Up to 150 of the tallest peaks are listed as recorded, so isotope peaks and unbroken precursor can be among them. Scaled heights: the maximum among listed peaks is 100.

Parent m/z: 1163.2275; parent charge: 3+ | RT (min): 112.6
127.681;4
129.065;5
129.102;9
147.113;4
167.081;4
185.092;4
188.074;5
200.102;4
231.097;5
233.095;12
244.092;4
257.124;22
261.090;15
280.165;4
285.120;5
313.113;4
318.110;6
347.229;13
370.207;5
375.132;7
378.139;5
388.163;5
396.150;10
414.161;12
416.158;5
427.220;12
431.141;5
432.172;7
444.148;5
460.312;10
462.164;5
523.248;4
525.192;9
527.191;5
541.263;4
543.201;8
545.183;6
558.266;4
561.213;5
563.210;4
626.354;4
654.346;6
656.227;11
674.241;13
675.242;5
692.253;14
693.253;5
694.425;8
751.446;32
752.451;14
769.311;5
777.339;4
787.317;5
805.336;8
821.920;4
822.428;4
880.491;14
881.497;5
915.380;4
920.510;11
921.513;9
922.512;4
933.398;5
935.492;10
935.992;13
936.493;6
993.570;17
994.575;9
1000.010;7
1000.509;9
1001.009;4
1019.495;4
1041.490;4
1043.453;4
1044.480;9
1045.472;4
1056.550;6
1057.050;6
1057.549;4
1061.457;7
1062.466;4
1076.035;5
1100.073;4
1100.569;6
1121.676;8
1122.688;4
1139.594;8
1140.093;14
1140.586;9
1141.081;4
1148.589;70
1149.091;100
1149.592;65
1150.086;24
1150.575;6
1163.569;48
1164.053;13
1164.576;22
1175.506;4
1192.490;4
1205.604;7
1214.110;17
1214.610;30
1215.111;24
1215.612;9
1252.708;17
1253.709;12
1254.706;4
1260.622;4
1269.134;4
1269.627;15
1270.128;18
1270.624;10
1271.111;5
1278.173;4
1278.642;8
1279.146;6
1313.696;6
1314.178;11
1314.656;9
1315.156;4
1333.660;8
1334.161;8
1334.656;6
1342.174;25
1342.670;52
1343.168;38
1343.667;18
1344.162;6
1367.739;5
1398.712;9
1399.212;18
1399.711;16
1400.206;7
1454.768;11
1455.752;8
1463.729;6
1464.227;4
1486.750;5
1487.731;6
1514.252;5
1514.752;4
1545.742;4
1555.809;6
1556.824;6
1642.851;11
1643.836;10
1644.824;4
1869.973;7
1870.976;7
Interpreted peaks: 147.113 -> y1 +K; 347.229 -> y3 +SL; 460.312 -> y4 +L; 694.425 -> y6 +PH; 751.446 -> y7 +G; 880.491 -> y8 +E; 993.570 -> y9 +L; 1121.676 -> y10 +K; 1252.708 -> y11 +M; 1367.739 -> y12 +D; 1454.768 -> y13 +S; 1555.809 -> y14 +T; 1642.851 -> y15 +S; 821.920 -> y15²⁺; 1869.973 -> y18 +GGL; 935.492 -> y18²⁺; 1000.010 -> y19²⁺ +E; 1056.550 -> y20²⁺ +L; 1100.073 -> y21²⁺ +S; 1148.589 -> y22²⁺ +P; 1214.110 -> y23²⁺ +M; 1342.174 -> y26²⁺ +GAQ; 1398.712 -> y27²⁺ +I; 261.090 -> b2 +ME; 318.110 -> b3 +G; 375.132 -> b4 +G; 462.164 -> b5 +S; 563.210 -> b6 +T; 692.253 -> b7 +E; 805.336 -> b8 +I; 933.398 -> b10 +GA; 1061.457 -> b11 +Q; 1192.490 -> b12 +M; 129.102 -> y1-H2O; 1139.594 -> y22-H2O²⁺; 1140.093 -> y22-NH3²⁺; 1205.604 -> y23-NH3²⁺; 1269.134 -> y24-H2O²⁺; 1269.627 -> y24-NH3²⁺; 1333.660 -> y26-NH3²⁺; 444.148 -> b5-H2O; 674.241 -> b7-H2O; 787.317 -> b8-H2O; 915.380 -> b10-H2O; 1043.453 -> b11-H2O; 233.095 -> a2; 777.339 -> a8; 129.065 -> internal-GA; 167.081 -> internal-PS-H2O; 185.092 -> internal-PS; 200.102 -> internal-AQ; 231.097 -> internal-TE; 244.092 -> internal-EGG; 257.124 -> internal-GAQ; 370.207 -> internal-IGAQ; 388.163 -> internal-GAQM; 427.220 -> internal-PSLE; 541.263 -> internal-PSLEGG; 675.242 -> b7-H2O+i; 693.253 -> b7+i; 752.451 -> y7+i; 822.428 -> y15²⁺+i; 881.497 -> y8+i; 935.992 -> y18²⁺+i; 936.493 -> y18²⁺+2i; 994.575 -> y9+i; 1000.509 -> y19²⁺+i; 1001.009 -> y19²⁺+2i; 1057.050 -> y20²⁺+i; 1057.549 -> y20²⁺+2i; 1062.466 -> b11+i; 1100.569 -> y21²⁺+i; 1122.688 -> y10+i; 1140.586 -> y22-NH3²⁺+i; 1141.081 -> y22-NH3²⁺+2i; 1149.091 -> y22²⁺+i; 1149.592 -> y22²⁺+2i; 1150.086 -> y22²⁺+3i; 1214.610 -> y23²⁺+i; 1215.111 -> y23²⁺+2i; 1215.612 -> y23²⁺+3i; 1253.709 -> y11+i; 1254.706 -> y11+2i; 1270.128 -> y24-NH3²⁺+i; 1270.624 -> y24-NH3²⁺+2i; 1334.161 -> y26-NH3²⁺+i; 1334.656 -> y26-NH3²⁺+2i; 1342.670 -> y26²⁺+i; 1343.168 -> y26²⁺+2i; 1343.667 -> y26²⁺+3i; 1399.212 -> y27²⁺+i; 1399.711 -> y27²⁺+2i; 1400.206 -> y27²⁺+3i; 1556.824 -> y14+i; 1870.976 -> y18+i
Top candidate: MEGGSTEIGAQMPSLEGGLSTSDMKLEGPHLSLK
Estimated confidence: very strong
Molecular formula: C146H243N39O53S3
Precursor mass error: -2.1 ppm
Share of listed intensity explained: 75%
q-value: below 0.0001
Neutral mass: 3486.661 Da

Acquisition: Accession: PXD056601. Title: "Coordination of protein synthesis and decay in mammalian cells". Derived from Mus musculus. Digestion: trypsin. Acquired on Orbitrap Exploris 480 with HCD.